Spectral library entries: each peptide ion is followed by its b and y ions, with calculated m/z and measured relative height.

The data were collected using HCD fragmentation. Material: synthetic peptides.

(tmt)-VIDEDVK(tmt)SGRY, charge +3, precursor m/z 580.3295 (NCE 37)
- m/z 182.0812, relInt 0.06, annotation y1
- m/z 329.2386, relInt 0.33, annotation b1
- m/z 395.2037, relInt 0.04, annotation y3
- m/z 420.2505, relInt 0.03, annotation y5^2+
- m/z 442.3227, relInt 0.18, annotation b2
- m/z 469.7847, relInt 0.91, annotation y6^2+
- m/z 482.2358, relInt 0.09, annotation y4
- m/z 527.2982, relInt 0.18, annotation y7^2+
- m/z 557.3496, relInt 0.75, annotation b3
- m/z 591.8195, relInt 0.67, annotation y8^2+
- m/z 629.3764, relInt 0.35, annotation b7^2+
- m/z 649.3329, relInt 0.14, annotation y9^2+
- m/z 672.8924, relInt 0.11, annotation b8^2+
- m/z 686.3922, relInt 0.20, annotation b4
- m/z 701.4031, relInt 0.25, annotation b9^2+
- m/z 705.8749, relInt 0.36, annotation y10^2+
- m/z 801.4192, relInt 1.00, annotation b5
- m/z 839.4937, relInt 0.05, annotation y5
- m/z 900.4876, relInt 0.09, annotation b6
- m/z 938.5621, relInt 0.05, annotation y6
- m/z 1053.5890, relInt 0.03, annotation y7
- m/z 1182.6316, relInt 0.04, annotation y8
- m/z 1297.6586, relInt 0.06, annotation y9
- m/z 1410.7427, relInt 0.07, annotation y10

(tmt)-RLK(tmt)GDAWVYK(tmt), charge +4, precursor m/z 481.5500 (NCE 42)
- m/z 193.6393, relInt 0.02, annotation b1^2+
- m/z 305.2164, relInt 0.01, annotation b4^3+
- m/z 343.5587, relInt 1.00, annotation b5^3+
- m/z 367.2378, relInt 0.08, annotation b6^3+
- m/z 376.2757, relInt 0.52, annotation y1
- m/z 386.2713, relInt 0.03, annotation b1
- m/z 429.2642, relInt 0.09, annotation b7^3+
- m/z 457.3210, relInt 0.02, annotation b4^2+
- m/z 462.2870, relInt 0.01, annotation b8^3+
- m/z 499.3554, relInt 0.01, annotation b2
- m/z 514.8345, relInt 0.57, annotation b5^2+
- m/z 539.3391, relInt 0.65, annotation y2
- m/z 550.3530, relInt 0.19, annotation b6^2+
- m/z 638.4075, relInt 0.13, annotation y3
- m/z 643.3927, relInt 0.11, annotation b7^2+
- m/z 692.9269, relInt 0.01, annotation b8^2+
- m/z 824.4868, relInt 0.01, annotation y4
- m/z 895.5239, relInt 0.03, annotation y5
- m/z 1028.6617, relInt 0.02, annotation b5

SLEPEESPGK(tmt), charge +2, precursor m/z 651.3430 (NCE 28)
- m/z 201.1234, relInt 0.10, annotation b2
- m/z 330.1660, relInt 0.05, annotation b3
- m/z 376.2757, relInt 0.04, annotation y1
- m/z 433.2972, relInt 0.02, annotation y2
- m/z 486.7636, relInt 1.00, annotation y7^2+
- m/z 530.3500, relInt 0.37, annotation y3
- m/z 551.2849, relInt 0.06, annotation y8^2+
- m/z 617.3820, relInt 0.19, annotation y4
- m/z 685.3039, relInt 0.03, annotation b6
- m/z 746.4246, relInt 0.07, annotation y5
- m/z 772.3359, relInt 0.05, annotation b7
- m/z 875.4672, relInt 0.02, annotation y6
- m/z 972.5200, relInt 0.15, annotation y7

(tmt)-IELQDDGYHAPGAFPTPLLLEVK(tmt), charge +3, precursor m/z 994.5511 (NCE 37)
- m/z 343.2543, relInt 0.19, annotation b1
- m/z 376.2757, relInt 0.57, annotation y1
- m/z 472.2969, relInt 0.29, annotation b2
- m/z 475.3441, relInt 0.51, annotation y2
- m/z 520.8495, relInt 0.09, annotation y7^2+
- m/z 571.3734, relInt 0.01, annotation y8^2+
- m/z 585.3809, relInt 0.19, annotation b3
- m/z 604.3867, relInt 0.45, annotation y3
- m/z 619.8997, relInt 0.02, annotation y9^2+
- m/z 650.8222, relInt 1.00, annotation b9^2+
- m/z 686.3408, relInt 0.54, annotation b10^2+
- m/z 693.4339, relInt 0.03, annotation y10^2+
- m/z 713.4395, relInt 0.17, annotation b4
- m/z 717.4708, relInt 0.39, annotation y4
- m/z 734.8671, relInt 0.01, annotation b11^2+
- m/z 763.3779, relInt 0.16, annotation b12^2+
- m/z 798.8964, relInt 0.15, annotation b13^2+
- m/z 805.9896, relInt 0.05, annotation y13^2+
- m/z 828.4664, relInt 0.24, annotation b5
- m/z 830.5549, relInt 0.23, annotation y5
- m/z 872.4306, relInt 0.08, annotation b14^2+
- m/z 943.4934, relInt 0.34, annotation b6
- m/z 971.4808, relInt 0.01, annotation b16^2+
- m/z 1000.5148, relInt 0.47, annotation b7
- m/z 1040.6917, relInt 0.44, annotation y7
- m/z 1141.7394, relInt 0.06, annotation y8
- m/z 1163.5781, relInt 0.82, annotation b8
- m/z 1238.7921, relInt 0.40, annotation y9
- m/z 1300.6371, relInt 0.19, annotation b9
- m/z 1371.6742, relInt 0.10, annotation b10
- m/z 1385.8606, relInt 0.05, annotation y10
- m/z 1456.8977, relInt 0.02, annotation y11
- m/z 1513.9192, relInt 0.02, annotation y12
- m/z 1610.9719, relInt 0.11, annotation y13

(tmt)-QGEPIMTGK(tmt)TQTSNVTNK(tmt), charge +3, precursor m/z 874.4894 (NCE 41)
- m/z 358.2288, relInt 0.55, annotation b1
- m/z 376.2757, relInt 0.43, annotation y1
- m/z 415.2502, relInt 0.34, annotation b2
- m/z 490.3187, relInt 0.31, annotation y2
- m/z 544.2928, relInt 1.00, annotation b3
- m/z 591.3663, relInt 0.42, annotation y3
- m/z 641.3456, relInt 0.19, annotation b4
- m/z 690.4348, relInt 0.09, annotation y4
- m/z 700.9022, relInt 0.07, annotation b9^2+
- m/z 754.4297, relInt 0.22, annotation b5
- m/z 804.4777, relInt 0.13, annotation y5
- m/z 815.4554, relInt 0.06, annotation b11^2+
- m/z 818.4752, relInt 0.05, annotation y11^2+
- m/z 865.9792, relInt 0.05, annotation b12^2+
- m/z 868.9990, relInt 0.07, annotation y12^2+
- m/z 885.4702, relInt 0.13, annotation b6
- m/z 891.5097, relInt 0.14, annotation y6
- m/z 934.5192, relInt 0.07, annotation y13^2+
- m/z 966.5167, relInt 0.09, annotation b14^2+
- m/z 992.5574, relInt 0.09, annotation y7
- m/z 1039.5876, relInt 0.10, annotation y15^2+
- m/z 1120.6160, relInt 0.06, annotation y8
- m/z 1132.6196, relInt 0.05, annotation y17^2+
- m/z 1221.6637, relInt 0.06, annotation y9

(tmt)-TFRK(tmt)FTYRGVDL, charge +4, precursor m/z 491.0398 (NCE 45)
- m/z 132.1019, relInt 0.78, annotation y1
- m/z 247.1288, relInt 0.29, annotation y2
- m/z 317.6974, relInt 0.28, annotation b3^2+
- m/z 331.2179, relInt 1.00, annotation b1
- m/z 380.2428, relInt 0.09, annotation b5^3+
- m/z 413.9253, relInt 0.25, annotation b6^3+
- m/z 468.2798, relInt 0.30, annotation b7^3+
- m/z 478.2863, relInt 0.60, annotation b2
- m/z 520.3135, relInt 0.19, annotation b8^3+
- m/z 544.3137, relInt 0.13, annotation y11^3+
- m/z 559.3198, relInt 0.29, annotation y5
- m/z 572.3434, relInt 0.12, annotation b10^3+
- m/z 634.3874, relInt 0.28, annotation b3
- m/z 664.3822, relInt 0.15, annotation y9^2+
- m/z 701.9160, relInt 0.28, annotation b7^2+
- m/z 722.3832, relInt 0.35, annotation y6
- m/z 823.4308, relInt 0.29, annotation y7
- m/z 970.4993, relInt 0.15, annotation y8

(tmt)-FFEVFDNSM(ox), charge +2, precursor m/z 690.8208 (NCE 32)
- m/z 166.0532, relInt 0.48, annotation y1
- m/z 253.0853, relInt 0.43, annotation y2
- m/z 367.1282, relInt 0.04, annotation y3
- m/z 377.2386, relInt 0.13, annotation b1
- m/z 482.1552, relInt 0.02, annotation y4
- m/z 524.3070, relInt 0.14, annotation b2
- m/z 629.2236, relInt 0.02, annotation y5
- m/z 653.3496, relInt 0.87, annotation b3
- m/z 752.4180, relInt 1.00, annotation b4
- m/z 899.4865, relInt 0.37, annotation b5
- m/z 1014.5134, relInt 0.64, annotation b6
- m/z 1128.5563, relInt 0.27, annotation b7
- m/z 1215.5884, relInt 0.09, annotation b8

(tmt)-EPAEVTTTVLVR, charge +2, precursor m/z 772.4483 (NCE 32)
- m/z 175.1190, relInt 0.21, annotation y1
- m/z 274.1874, relInt 0.02, annotation y2
- m/z 359.2128, relInt 1.00, annotation b1
- m/z 387.2714, relInt 0.03, annotation y3
- m/z 456.2656, relInt 0.03, annotation b2
- m/z 486.3398, relInt 0.02, annotation y4
- m/z 527.3027, relInt 0.05, annotation b3
- m/z 587.3875, relInt 0.02, annotation y5
- m/z 593.3455, relInt 0.05, annotation y11^2+
- m/z 656.3453, relInt 0.13, annotation b4
- m/z 688.4352, relInt 0.04, annotation y6
- m/z 755.4137, relInt 0.09, annotation b5
- m/z 789.4828, relInt 0.09, annotation y7
- m/z 856.4614, relInt 0.04, annotation b6
- m/z 888.5513, relInt 0.10, annotation y8
- m/z 957.5090, relInt 0.02, annotation b7
- m/z 1017.5939, relInt 0.05, annotation y9
- m/z 1058.5568, relInt 0.04, annotation b8
- m/z 1088.6310, relInt 0.05, annotation y10
- m/z 1157.6251, relInt 0.04, annotation b9
- m/z 1185.6837, relInt 0.78, annotation y11
- m/z 1270.7092, relInt 0.06, annotation b10
- m/z 1369.7776, relInt 0.05, annotation b11

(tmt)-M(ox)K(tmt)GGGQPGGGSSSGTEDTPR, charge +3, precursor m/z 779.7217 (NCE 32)
- m/z 272.1717, relInt 0.11, annotation y2
- m/z 373.2194, relInt 0.78, annotation y3
- m/z 488.2463, relInt 0.22, annotation y4
- m/z 517.2969, relInt 1.00, annotation b6^2+
- m/z 652.7893, relInt 0.78, annotation y14^2+
- m/z 775.3581, relInt 0.11, annotation y7
- m/z 982.9728, relInt 0.44, annotation b17^2+
- m/z 1033.5864, relInt 0.22, annotation b6
- m/z 1304.5713, relInt 0.33, annotation y14